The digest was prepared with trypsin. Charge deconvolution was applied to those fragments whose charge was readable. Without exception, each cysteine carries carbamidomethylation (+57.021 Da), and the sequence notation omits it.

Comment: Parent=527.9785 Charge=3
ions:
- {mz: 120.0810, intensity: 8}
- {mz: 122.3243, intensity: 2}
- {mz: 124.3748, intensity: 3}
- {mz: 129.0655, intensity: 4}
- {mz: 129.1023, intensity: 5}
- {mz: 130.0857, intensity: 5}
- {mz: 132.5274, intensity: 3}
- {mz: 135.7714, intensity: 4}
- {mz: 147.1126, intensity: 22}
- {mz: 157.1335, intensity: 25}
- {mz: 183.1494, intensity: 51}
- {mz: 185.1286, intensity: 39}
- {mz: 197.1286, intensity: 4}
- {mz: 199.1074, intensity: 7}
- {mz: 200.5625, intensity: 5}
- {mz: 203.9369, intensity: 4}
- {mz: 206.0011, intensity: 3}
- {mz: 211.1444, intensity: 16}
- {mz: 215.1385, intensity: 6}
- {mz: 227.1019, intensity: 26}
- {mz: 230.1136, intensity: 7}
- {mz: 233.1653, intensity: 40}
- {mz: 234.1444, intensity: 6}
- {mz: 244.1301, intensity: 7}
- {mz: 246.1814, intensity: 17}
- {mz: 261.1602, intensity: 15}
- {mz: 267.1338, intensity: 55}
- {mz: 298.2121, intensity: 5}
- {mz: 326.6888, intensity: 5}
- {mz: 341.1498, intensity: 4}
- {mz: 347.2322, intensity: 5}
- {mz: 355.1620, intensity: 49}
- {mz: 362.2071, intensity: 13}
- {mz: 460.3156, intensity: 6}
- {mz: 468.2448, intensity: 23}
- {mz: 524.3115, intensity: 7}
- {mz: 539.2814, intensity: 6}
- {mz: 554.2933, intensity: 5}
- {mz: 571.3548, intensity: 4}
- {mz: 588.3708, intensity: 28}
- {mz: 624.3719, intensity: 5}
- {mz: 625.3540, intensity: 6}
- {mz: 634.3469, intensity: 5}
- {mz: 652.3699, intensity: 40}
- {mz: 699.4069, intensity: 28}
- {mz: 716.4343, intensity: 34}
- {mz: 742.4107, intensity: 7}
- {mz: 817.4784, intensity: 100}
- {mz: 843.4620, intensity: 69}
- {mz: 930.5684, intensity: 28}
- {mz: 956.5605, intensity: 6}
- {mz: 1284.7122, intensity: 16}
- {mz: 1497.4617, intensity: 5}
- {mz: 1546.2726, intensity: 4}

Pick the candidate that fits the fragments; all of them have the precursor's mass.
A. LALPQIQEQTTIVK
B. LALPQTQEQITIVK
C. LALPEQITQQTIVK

C. Per candidate, the matched b and y ions number 7 for A, 8 for B and 13 for C.

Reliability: 99%
Ions assigned:
| m/z | ion |
|---|---|
| 817.4784 | y7 |
| 183.1494 | int. LP-CO |
| 355.1620 | int. PEQ |
| 652.3699 | b6 |
| 185.1286 | b2 |
| 716.4343 | y6 |
| 588.3708 | y5 |
| 699.4069 | y12²⁺ |
| 930.5684 | y8 |
| 227.1019 | int. PE |
| 157.1335 | a2 |
| 468.2448 | int. LPEQ |
| 147.1126 | y1 |
| 246.1814 | y2 |
| 211.1444 | int. LP |
| 1284.7122 | y11 |
| 199.1074 | int. PE-CO |
| 524.3115 | b5 |
| 230.1136 | int. TQ |
| 460.3156 | y4 |
| 215.1385 | int. IT |
| 129.1023 | y1-H2O |
| 624.3719 | a6 |
| 130.0857 | y1-NH3 |
| 634.3469 | b6-H2O |
| 298.2121 | b3 |
| 571.3548 | y5-NH3 |
| 197.1286 | int. IT-H2O |